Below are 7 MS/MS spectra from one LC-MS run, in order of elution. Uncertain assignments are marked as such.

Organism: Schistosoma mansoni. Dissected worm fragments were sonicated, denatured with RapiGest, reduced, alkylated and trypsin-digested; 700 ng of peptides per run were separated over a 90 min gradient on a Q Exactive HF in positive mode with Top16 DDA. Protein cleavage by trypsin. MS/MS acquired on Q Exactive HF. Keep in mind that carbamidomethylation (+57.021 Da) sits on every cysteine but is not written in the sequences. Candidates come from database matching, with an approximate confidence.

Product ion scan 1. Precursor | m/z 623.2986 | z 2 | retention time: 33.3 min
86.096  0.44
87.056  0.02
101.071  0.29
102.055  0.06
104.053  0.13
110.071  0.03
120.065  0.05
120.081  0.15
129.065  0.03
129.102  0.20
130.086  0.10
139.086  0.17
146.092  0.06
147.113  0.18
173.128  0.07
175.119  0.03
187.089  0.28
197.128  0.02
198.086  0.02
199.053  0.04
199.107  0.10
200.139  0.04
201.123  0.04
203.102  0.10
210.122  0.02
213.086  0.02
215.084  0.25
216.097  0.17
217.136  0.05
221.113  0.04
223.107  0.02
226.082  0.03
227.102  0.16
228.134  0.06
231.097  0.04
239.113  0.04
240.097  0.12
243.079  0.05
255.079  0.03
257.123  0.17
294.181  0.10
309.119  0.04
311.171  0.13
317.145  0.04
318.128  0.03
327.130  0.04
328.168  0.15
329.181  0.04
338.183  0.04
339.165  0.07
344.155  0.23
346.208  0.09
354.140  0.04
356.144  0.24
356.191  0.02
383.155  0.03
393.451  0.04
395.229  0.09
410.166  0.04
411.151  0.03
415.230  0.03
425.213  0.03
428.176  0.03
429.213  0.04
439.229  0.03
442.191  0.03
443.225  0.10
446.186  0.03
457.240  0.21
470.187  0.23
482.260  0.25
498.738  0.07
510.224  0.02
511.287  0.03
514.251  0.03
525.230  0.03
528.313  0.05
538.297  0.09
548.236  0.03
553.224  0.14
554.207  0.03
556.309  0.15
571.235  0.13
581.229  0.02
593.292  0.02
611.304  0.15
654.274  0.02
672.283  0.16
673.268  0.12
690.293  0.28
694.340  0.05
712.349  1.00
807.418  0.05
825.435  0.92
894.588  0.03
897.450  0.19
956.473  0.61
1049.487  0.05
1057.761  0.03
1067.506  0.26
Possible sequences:
1. LSQQVPEENTT	firm
Calculated mass: 1244.5885 Da
Mass error: -4.7 ppm
Source protein: Ndr family, putative (A0A3Q0KBB7)
Stretches of unproven order: L1-S2, P6-N9
Fragment annotation: 86.096 -> L/I immonium | 87.056 -> N immonium | 101.071 -> Q immonium | 102.055 -> y1-H2O | 120.065 -> y1 | 173.128 -> a2 | 201.123 -> b2 | 203.102 -> y2-H2O | 221.113 -> y2 | 311.171 -> b3-H2O | 317.145 -> y3-H2O | 318.128 -> y3-NH3 | 329.181 -> b3 | 439.229 -> b4-H2O | 446.186 -> y4-H2O | 457.240 -> b4 | 528.313 -> a5 | 538.297 -> b5-H2O | 556.309 -> b5 | 672.283 -> y6-H2O | 673.268 -> y6-NH3 | 690.293 -> y6

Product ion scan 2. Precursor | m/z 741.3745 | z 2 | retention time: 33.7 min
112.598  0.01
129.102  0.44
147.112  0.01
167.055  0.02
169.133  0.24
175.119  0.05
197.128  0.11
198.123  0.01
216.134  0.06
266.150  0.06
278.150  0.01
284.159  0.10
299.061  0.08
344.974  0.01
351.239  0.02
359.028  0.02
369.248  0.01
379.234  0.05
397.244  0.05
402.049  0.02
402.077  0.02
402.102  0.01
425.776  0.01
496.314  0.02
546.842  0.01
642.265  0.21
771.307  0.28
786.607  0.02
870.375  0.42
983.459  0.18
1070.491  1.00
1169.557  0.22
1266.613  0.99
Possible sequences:
1. SKPVSIVEGCSYR	firm
Calculated mass: 1480.7344 Da
Mass error: +0.0 ppm
Source protein: Rho GDP-dissociation inhibitor-related (G4VK76)
Stretches of unproven order: S1-K2, G9-Y12
Fragment annotation: 169.133 -> PV-CO internal | 175.119 -> y1 | 197.128 -> PV internal | 198.123 -> b2-H2O | 216.134 -> b2 | 266.150 -> PVS-H2O internal | 284.159 -> PVS internal | 397.244 -> PVSI internal | 496.314 -> PVSIV internal | 642.265 -> y5 | 771.307 -> y6 | 870.375 -> y7 | 983.459 -> y8 | 1070.491 -> y9 | 1169.557 -> y10 | 1266.613 -> y11

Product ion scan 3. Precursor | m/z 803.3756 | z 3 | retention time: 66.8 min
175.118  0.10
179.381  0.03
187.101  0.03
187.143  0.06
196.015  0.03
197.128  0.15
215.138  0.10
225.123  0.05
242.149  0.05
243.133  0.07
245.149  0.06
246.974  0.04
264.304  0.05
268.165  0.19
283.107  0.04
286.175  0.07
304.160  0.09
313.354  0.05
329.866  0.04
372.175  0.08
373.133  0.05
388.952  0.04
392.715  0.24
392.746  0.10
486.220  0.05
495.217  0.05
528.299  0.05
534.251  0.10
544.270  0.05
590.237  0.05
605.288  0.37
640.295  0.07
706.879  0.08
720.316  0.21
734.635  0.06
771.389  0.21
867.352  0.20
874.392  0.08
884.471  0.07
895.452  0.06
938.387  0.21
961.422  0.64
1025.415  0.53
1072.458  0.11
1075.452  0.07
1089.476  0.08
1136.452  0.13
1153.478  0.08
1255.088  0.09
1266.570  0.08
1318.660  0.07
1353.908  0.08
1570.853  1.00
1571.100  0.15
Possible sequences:
1. ITALEDQLEEIQSAM(+15.99)DATEER	firm
Calculated mass: 2407.1061 Da
Mass error: -0.5 ppm
Stretches of unproven order: I1-T2, L4-E5, D6-Q7, T18-E19
Fragment annotation: 175.118 -> y1 | 187.143 -> a2 | 197.128 -> b2-H2O | 215.138 -> b2 | 225.123 -> LE-H2O internal | 242.149 -> QL internal | 243.133 -> LE internal | 268.165 -> b3-H2O | 286.175 -> b3 | 304.160 -> y2 | 372.175 -> LEE internal | 373.133 -> EDQ internal | 486.220 -> LEDQ internal | 528.299 -> b5 | 534.251 -> y4 | 605.288 -> y5 | 720.316 -> y6 | 771.389 -> b7 | 867.352 -> y7 | 874.392 -> y15-H2O^2 | 884.471 -> b8 | 938.387 -> y8 | 961.422 -> y9-CH4SO | 1025.415 -> y9 | 1089.476 -> y10-CH4SO | 1136.452 -> y10-NH3 | 1153.478 -> y10 | 1266.570 -> y11

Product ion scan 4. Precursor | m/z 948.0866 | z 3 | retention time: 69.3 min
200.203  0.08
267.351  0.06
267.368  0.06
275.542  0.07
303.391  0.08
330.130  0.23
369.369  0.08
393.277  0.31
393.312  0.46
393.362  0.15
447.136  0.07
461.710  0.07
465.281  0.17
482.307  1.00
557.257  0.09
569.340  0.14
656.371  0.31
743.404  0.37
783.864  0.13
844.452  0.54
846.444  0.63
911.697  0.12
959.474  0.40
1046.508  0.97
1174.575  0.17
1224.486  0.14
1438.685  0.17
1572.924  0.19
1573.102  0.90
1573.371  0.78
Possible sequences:
1. VDDLNYGWDYYYTQSDTSSSPPIR	good
Calculated mass: 2841.2406 Da
Mass error: -0.9 ppm
Stretches of unproven order: V1-D3, L4-N5, Y6-Y11, Y12-T13, P21-R24
Fragment annotation: 330.130 -> b3 | 465.281 -> y4-NH3 | 482.307 -> y4 | 557.257 -> b5 | 569.340 -> y5 | 656.371 -> y6 | 743.404 -> y7 | 844.452 -> y8 | 959.474 -> y9 | 1046.508 -> y10 | 1174.575 -> y11 | 1224.486 -> b10-NH3 | 1438.685 -> y13

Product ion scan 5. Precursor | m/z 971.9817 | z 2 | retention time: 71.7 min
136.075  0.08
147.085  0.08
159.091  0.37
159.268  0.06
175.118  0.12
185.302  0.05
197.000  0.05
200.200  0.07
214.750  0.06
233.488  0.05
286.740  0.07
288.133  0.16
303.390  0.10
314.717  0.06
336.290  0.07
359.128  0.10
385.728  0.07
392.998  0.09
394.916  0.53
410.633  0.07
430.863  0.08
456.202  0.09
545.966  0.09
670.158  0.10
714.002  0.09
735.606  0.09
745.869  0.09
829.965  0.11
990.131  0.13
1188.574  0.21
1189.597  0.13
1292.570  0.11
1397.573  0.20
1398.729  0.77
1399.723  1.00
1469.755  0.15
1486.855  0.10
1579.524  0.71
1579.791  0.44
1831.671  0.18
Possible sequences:
1. WTWAPITDLTQEQTPR	good
Calculated mass: 1941.9585 Da
Mass error: -5.0 ppm
Source protein: Titin (A0A5K4F423)
Stretches of unproven order: W1-T2, P5-I6, T7-P15
Fragment annotation: 159.091 -> W immonium | 175.118 -> y1 | 288.133 -> b2 | 456.202 -> b3-H2O | 1188.574 -> y10 | 1398.729 -> y12 | 1399.723 -> y12+i | 1469.755 -> y13

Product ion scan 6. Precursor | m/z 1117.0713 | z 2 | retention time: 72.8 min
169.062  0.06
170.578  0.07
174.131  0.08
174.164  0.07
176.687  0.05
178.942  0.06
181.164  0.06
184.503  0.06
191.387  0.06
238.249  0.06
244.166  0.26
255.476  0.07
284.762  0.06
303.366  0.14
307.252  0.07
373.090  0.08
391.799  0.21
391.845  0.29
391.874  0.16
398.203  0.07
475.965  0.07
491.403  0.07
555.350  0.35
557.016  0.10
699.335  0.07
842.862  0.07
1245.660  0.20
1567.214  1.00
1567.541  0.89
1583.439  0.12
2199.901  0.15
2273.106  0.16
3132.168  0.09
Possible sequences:
1. VTPNSNEFVFDESVIPTLPK	tentative
Fragment annotation: 244.166 -> y2 | 555.350 -> y5 | 1245.660 -> y11

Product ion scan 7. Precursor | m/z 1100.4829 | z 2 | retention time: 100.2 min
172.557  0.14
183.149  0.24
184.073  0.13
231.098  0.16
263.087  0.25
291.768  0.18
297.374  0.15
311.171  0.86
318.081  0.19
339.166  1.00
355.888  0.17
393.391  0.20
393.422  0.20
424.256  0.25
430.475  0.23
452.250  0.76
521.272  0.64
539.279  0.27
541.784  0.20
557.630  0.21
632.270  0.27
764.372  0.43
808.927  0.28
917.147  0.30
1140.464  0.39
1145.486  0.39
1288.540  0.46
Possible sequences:
1. (-17.03)-QNIISWGCLPSPITEEEDE	good
Calculated mass: 2198.9678 Da
Mass error: -7.5 ppm
Stretches of unproven order: Q1-I3, W6-L9, P10-E17, D18-E19
Fragment annotation: 231.098 -> TE internal | 263.087 -> y2 | 311.171 -> a3 | 339.166 -> b3 | 424.256 -> a4 | 452.250 -> b4 | 521.272 -> b5-H2O | 539.279 -> b5 | 764.372 -> b7-H2O | 1145.486 -> y10